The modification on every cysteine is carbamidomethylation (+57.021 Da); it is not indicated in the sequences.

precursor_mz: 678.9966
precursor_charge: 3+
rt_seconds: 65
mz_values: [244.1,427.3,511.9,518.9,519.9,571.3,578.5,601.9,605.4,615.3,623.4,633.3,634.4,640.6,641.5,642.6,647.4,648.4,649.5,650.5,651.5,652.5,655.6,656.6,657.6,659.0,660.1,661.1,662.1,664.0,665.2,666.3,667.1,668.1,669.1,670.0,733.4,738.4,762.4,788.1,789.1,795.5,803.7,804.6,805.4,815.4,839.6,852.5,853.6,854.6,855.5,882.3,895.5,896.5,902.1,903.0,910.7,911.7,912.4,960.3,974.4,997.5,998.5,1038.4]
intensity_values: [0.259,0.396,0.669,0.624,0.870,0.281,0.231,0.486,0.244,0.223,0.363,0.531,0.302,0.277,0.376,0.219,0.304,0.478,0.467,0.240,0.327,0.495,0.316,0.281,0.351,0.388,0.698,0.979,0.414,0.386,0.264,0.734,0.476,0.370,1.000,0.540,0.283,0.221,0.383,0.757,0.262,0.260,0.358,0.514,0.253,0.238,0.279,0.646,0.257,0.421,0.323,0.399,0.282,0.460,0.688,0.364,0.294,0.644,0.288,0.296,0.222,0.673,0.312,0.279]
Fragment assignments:
* 244.1 = y2
* 427.3 = b4
* 605.4 = b6-H2O
* 615.3 = y5-H2O
* 623.4 = b6
* 633.3 = y5
* 738.4 = b7
* 762.4 = y6
* 795.5 = b8
* 882.3 = b9
* 896.5 = b16++
* 997.5 = b10
* 998.5 = b10 13C
* 1038.4 = y8
Call: LVITPVDGSDP[Oxidation]YEEM[Oxidation]IPK, more likely than not, 70%
Neutral mass: 2033.968 Da

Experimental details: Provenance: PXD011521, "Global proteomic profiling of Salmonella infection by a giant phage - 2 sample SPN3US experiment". Peptides were produced with trypsin as the protease. The mass spectrometer was LTQ Orbitrap Velos. Fragment m/z values are accurate only to about 0.5.